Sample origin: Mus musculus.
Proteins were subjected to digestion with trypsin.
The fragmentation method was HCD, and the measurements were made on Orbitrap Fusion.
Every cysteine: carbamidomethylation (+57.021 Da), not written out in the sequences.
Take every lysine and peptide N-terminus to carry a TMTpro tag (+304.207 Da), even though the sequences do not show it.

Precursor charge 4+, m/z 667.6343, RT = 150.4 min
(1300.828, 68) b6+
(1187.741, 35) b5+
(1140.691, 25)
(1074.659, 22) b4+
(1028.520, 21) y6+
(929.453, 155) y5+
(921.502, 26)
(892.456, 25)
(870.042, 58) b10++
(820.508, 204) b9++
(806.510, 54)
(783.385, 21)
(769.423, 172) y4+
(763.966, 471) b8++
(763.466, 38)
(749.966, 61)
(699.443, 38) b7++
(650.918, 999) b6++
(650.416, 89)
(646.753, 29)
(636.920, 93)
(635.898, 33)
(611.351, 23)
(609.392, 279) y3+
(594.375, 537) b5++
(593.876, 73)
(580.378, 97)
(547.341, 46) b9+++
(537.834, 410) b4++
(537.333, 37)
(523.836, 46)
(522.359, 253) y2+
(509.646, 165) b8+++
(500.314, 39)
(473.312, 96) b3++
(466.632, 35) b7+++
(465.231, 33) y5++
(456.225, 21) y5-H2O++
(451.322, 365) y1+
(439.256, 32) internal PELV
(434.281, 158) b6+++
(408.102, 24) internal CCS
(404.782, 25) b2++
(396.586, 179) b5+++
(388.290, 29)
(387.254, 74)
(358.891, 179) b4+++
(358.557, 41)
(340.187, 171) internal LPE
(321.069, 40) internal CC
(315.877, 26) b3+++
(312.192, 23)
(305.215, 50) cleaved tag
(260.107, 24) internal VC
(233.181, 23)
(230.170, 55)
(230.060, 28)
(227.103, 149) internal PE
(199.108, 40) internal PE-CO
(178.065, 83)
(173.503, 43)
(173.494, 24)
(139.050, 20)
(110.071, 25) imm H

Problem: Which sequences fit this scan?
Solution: KAHEILPELVCCSAK, 0.99

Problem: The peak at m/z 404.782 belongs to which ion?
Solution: You are looking at b2++ at m/z 404.782, which corresponds to the first 2 residues (KA), charge 2+.

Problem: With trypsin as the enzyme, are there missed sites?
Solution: No cut occurred after K1, so the count is 1.

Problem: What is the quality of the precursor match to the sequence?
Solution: The theoretical m/z is 667.6340, which gives an error of +0.4 ppm.